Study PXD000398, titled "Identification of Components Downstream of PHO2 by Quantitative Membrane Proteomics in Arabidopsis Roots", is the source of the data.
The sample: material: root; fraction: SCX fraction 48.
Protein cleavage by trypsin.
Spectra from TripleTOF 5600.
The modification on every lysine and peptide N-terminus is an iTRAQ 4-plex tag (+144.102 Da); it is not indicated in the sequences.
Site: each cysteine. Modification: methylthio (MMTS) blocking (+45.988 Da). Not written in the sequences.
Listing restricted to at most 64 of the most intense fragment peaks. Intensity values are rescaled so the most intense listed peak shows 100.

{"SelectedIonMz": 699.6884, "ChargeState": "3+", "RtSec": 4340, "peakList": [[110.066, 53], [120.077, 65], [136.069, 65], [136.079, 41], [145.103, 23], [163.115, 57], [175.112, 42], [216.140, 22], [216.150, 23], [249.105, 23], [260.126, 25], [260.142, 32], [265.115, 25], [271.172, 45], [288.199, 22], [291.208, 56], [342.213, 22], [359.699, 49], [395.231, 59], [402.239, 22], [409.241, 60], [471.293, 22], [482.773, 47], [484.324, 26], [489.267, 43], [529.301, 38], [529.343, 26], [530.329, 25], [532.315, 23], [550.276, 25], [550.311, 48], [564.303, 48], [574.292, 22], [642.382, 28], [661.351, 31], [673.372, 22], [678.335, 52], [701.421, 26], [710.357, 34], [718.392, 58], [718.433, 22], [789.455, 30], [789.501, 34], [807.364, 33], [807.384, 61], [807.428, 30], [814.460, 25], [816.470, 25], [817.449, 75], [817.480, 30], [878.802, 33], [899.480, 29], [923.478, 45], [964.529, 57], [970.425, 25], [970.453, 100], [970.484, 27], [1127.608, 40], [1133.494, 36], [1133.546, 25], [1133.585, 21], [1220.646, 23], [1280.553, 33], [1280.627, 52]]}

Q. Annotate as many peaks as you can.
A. 271.172 y(2)-NH3, 288.199 y(2), 359.699 b(4) 2+, 409.241 b(5) 2+, 482.773 b(6) 2+, 550.276 y(4), 564.303 b(7) 2+, 678.335 y(5), 710.357 b(9) 2+, 718.392 b(4), 807.384 y(6), 817.480 b(5), 964.529 b(6), 970.453 y(7), 1127.608 b(7), 1133.494 y(8)

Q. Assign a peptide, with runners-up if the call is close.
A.
  DKEGVFYYEQCLLR (prob. 99%)

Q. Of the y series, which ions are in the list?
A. y2, y4, y5, y6, y7 and y8.

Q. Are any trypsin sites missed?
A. After K2; 1 in total.